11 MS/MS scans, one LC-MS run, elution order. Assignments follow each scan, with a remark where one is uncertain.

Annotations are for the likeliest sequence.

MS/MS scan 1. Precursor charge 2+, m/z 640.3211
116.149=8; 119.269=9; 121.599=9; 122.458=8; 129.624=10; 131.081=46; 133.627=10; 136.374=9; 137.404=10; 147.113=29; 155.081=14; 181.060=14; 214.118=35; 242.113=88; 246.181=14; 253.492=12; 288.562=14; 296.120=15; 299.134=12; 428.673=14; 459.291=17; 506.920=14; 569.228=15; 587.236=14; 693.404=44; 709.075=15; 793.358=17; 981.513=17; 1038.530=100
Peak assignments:
147.113,y1+
246.181,y2+
459.291,y4+
693.404,y6+
981.513,y9+
1038.530,y10+
242.113,b2+
299.134,b3+
587.236,b6+
569.228,b6-H2O+
214.118,a2+
Plausible peptides:
1. [+26.0157]-SQGSSNPHNVVK, probability 90%

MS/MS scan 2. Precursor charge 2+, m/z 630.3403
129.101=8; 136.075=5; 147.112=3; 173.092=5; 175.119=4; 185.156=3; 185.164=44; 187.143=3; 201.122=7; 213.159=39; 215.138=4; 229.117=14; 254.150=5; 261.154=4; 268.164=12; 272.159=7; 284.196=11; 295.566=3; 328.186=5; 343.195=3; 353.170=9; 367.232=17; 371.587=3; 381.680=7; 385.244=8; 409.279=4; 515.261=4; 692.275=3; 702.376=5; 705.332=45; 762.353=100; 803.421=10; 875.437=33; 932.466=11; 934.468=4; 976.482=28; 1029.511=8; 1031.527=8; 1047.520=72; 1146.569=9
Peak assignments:
175.119,y1+
705.332,y6+
353.170,y6++
762.353,y7+
381.680,y7++
875.437,y8+
976.482,y9+
1047.520,y10+
213.159,b2+
284.196,b3+
385.244,b4+
1029.511,y10-H2O+
515.261,y10-H2O++
367.232,b4-H2O+
185.164,a2+
173.092,int. AT
187.143,int. TL-CO
215.138,int. TL
254.150,int. VAT-H2O
268.164,int. LGP
272.159,int. VAT
343.195,int. ATLG
Plausible peptides:
1. IVATLGPAC[+71.0371]STR, probability 70%

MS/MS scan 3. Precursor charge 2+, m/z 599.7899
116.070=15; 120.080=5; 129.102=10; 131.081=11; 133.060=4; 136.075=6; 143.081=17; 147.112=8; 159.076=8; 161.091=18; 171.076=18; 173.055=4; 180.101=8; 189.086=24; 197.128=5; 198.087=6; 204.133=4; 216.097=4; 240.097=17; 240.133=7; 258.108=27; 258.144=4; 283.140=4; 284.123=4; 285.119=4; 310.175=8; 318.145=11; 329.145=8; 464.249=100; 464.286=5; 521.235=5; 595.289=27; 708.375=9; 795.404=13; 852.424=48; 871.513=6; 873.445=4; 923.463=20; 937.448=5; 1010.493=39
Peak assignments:
147.112,y1+
310.175,y2+
464.249,y4+
595.289,y5+
708.375,y6+
795.404,y7+
852.424,y8+
923.463,y9+
1010.493,y10+
189.086,b2+
129.102,y1-H2O+
171.076,b2-H2O+
258.108,b3-H2O+
329.145,b4-H2O+
161.091,a2+
131.081,int. SA-CO
159.076,int. SA
198.087,int. SAG-H2O
216.097,int. SAG
240.133,int. GSI-H2O
258.144,int. GSI
318.145,int. PGY
136.075,Y immonium
Plausible peptides:
1. STSAGSIMPGYK, probability 99%

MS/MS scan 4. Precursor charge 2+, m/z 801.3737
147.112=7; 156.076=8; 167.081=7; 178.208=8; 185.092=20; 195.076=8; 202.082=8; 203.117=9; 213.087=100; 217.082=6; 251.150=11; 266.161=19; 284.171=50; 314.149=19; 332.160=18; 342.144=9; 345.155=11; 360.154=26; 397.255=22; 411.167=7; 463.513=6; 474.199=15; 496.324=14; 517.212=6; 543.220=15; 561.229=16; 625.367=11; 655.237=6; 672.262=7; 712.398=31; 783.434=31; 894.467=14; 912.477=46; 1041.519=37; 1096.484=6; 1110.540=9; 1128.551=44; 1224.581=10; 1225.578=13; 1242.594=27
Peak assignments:
147.112,y1+
284.171,y2+
397.255,y3+
496.324,y4+
625.367,y5+
712.398,y6+
783.434,y7+
912.477,y8+
1041.519,y9+
1128.551,y10+
1242.594,y11+
213.087,b2+
360.154,b3+
474.199,b4+
561.229,b5+
266.161,y2-H2O+
894.467,y8-H2O+
1110.540,y10-H2O+
1224.581,y11-H2O+
1225.578,y11-NH3+
195.076,b2-H2O+
342.144,b3-H2O+
543.220,b5-H2O+
672.262,b6-H2O+
185.092,a2+
332.160,a3+
202.082,int. NS
217.082,int. SE
251.150,int. IH
Plausible peptides:
1. [+26.0157]-EGFNSEEASEVIHK, probability 90%

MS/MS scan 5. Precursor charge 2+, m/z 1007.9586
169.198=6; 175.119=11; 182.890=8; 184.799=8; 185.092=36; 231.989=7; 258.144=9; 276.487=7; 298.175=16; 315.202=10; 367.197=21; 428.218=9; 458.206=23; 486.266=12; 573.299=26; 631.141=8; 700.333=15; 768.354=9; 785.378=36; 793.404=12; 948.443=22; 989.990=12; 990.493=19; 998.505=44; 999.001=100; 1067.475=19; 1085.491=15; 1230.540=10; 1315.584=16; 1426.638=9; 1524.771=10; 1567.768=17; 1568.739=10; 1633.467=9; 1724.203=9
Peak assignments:
486.266,y4+
573.299,y5+
785.378,y7+
948.443,y8+
1085.491,y9+
1315.584,y11+
185.092,b2+
298.175,b3+
458.206,b4+
700.333,b6+
1067.475,b9+
1230.540,b10+
258.144,y2-NH3+
768.354,y7-NH3+
Plausible peptides:
1. [+26.0157]-TGLC[+57.0215]LETEHYPDSPNQK, probability 85%

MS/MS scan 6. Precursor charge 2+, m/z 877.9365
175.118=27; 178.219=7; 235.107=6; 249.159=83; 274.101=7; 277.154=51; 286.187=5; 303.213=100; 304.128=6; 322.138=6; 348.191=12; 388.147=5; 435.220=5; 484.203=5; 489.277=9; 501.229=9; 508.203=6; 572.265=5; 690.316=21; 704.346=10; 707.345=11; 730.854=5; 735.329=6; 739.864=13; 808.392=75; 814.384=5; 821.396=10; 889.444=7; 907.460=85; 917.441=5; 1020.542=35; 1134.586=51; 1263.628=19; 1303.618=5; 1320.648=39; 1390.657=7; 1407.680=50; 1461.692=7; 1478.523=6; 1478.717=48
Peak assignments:
175.118,y1+
303.213,y2+
489.277,y4+
707.345,y5+
808.392,y6+
907.460,y7+
1020.542,y8+
1134.586,y9+
1263.628,y10+
1320.648,y11+
1407.680,y12+
704.346,y12++
1478.717,y13+
739.864,y13++
821.396,y14++
277.154,b2+
348.191,b3+
435.220,b4+
735.329,b7+
286.187,y2-NH3+
690.316,y5-NH3+
889.444,y7-H2O+
1303.618,y11-NH3+
1390.657,y12-NH3+
1461.692,y13-NH3+
730.854,y13-H2O++
249.159,a2+
235.107,int. YA
274.101,int. SGE
304.128,int. YAS-H2O
322.138,int. YAS
388.147,int. SGEN
Plausible peptides:
1. IYASGENLVTW[+31.9898]ADKR, probability 90%

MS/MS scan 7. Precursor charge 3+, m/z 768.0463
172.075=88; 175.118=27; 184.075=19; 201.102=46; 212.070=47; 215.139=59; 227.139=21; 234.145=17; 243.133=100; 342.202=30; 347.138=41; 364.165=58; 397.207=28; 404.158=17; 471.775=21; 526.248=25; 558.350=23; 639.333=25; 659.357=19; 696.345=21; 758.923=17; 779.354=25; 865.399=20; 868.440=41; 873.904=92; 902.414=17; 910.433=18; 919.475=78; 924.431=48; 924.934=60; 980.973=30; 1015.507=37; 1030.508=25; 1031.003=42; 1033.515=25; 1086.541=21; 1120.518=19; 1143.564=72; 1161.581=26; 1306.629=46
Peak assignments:
175.118,y1+
558.350,y4+
471.775,y8++
696.345,y12++
873.904,y15++
924.431,y16++
980.973,y17++
1030.508,y18++
243.133,b2+
342.202,b3+
865.399,y15-NH3++
215.139,a2+
924.934,y16++ 13C
1031.003,y18++ 13C
Plausible peptides:
1. IEVITPEENM[+31.9898]GDIVGDLNRR, probability 35%

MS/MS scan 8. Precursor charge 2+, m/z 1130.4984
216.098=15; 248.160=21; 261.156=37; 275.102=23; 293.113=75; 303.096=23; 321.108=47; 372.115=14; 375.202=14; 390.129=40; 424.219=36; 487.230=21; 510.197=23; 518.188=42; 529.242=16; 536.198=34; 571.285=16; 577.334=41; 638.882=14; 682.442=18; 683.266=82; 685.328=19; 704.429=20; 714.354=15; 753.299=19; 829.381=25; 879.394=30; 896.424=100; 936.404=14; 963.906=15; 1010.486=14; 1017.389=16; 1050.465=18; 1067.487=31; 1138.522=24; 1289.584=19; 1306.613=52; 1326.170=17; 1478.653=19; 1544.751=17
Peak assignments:
261.156,y3+
424.219,y4+
571.285,y5+
685.328,y6+
896.424,y8+
1067.487,y10+
1138.522,y11+
1306.613,y13+
1478.653,y15+
321.108,b2+
536.198,b4+
683.266,b5+
879.394,y8-NH3+
1050.465,y10-NH3+
1289.584,y13-NH3+
303.096,b2-H2O+
390.129,b3-H2O+
518.188,b4-H2O+
293.113,a2+
216.098,int. SQ
375.202,int. QFV
Plausible peptides:
1. [+42.0106]-DYSQFVGDPAAGNPNNFYGGK, probability 90%

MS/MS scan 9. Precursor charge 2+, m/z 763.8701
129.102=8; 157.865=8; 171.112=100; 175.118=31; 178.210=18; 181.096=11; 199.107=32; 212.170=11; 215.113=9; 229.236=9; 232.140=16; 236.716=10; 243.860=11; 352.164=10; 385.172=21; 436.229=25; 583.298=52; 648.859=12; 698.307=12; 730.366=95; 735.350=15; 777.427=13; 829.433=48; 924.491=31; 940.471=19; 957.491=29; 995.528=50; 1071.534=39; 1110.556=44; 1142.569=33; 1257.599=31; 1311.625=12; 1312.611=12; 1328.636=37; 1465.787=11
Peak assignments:
175.118,y1+
232.140,y2+
436.229,y4+
583.298,y5+
730.366,y6+
829.433,y7+
957.491,y8+
1071.534,y9+
1142.569,y10+
1257.599,y11+
1328.636,y12+
199.107,b2+
385.172,b4+
698.307,b7+
215.113,y2-NH3+
940.471,y8-NH3+
181.096,b2-H2O+
171.112,a2+
352.164,int. FFG
Plausible peptides:
1. [+42.0106]-GVADANQVFFGFGR, probability 75%

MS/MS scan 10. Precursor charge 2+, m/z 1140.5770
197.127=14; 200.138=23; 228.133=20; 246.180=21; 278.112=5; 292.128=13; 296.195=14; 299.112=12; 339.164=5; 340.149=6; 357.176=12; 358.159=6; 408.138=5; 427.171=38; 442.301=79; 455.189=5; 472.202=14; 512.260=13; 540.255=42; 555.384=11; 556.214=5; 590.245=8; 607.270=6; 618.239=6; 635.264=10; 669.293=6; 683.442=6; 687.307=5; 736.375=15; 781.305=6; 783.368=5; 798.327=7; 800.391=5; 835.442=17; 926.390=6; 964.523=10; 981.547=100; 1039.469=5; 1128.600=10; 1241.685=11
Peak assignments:
246.180,y2+
442.301,y4+
555.384,y5+
683.442,y6+
1128.600,y9+
1241.685,y10+
228.133,b2+
357.176,b3+
472.202,b4+
635.264,b5+
798.327,b6+
926.390,b7+
1039.469,b8+
339.164,b3-H2O+
340.149,b3-NH3+
618.239,b5-NH3+
781.305,b6-NH3+
200.138,a2+
607.270,a5+
197.127,int. PV
292.128,int. YQ
296.195,int. PVV
358.159,int. LED
408.138,int. EDY
455.189,int. YYQ
Plausible peptides:
1. NLEDYYQILEW[+15.9949]NQLPVVK, probability 70%

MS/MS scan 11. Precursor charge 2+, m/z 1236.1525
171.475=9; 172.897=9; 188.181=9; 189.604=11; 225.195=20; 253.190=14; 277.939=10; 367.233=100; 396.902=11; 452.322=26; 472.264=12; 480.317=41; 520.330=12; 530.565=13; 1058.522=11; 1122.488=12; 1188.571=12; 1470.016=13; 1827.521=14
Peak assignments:
253.190,b2+
367.233,b3+
480.317,b4+
225.195,a2+
452.322,a4+
Plausible peptides:
1. [+26.0157]-LLNLFSNETILENQEAINELK, probability 40%

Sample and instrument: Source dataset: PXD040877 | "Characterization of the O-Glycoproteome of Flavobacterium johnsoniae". The sample comes from Flavobacterium johnsoniae UW101. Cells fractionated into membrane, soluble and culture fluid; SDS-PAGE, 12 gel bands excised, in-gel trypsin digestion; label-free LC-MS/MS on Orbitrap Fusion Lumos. Proteolysis: trypsin. Mass spectrometer: Orbitrap Fusion Lumos.